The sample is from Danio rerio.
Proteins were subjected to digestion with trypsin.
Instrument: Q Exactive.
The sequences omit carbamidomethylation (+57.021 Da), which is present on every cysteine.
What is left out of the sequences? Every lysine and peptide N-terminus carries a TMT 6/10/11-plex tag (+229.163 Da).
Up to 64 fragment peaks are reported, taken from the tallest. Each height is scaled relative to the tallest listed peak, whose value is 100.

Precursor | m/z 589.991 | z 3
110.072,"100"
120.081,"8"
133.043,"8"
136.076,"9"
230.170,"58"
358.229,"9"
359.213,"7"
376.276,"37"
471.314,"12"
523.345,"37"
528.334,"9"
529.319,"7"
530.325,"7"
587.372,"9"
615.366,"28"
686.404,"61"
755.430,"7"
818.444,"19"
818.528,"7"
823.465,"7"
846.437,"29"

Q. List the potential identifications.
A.
1. GALGSACVHYFK (almost certain, 99%)

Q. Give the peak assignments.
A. y1+ = 376.276; y2+ = 523.345; y4+ = 823.465; b2+ = 358.229; b3+ = 471.314; b4+ = 528.334; b5+ = 615.366; b6+ = 686.404; b7+ = 846.437; a5+ = 587.372; a7+ = 818.444; H immonium = 110.072; F immonium = 120.081; C(cam) immonium = 133.043; Y immonium = 136.076; intact tag = 230.170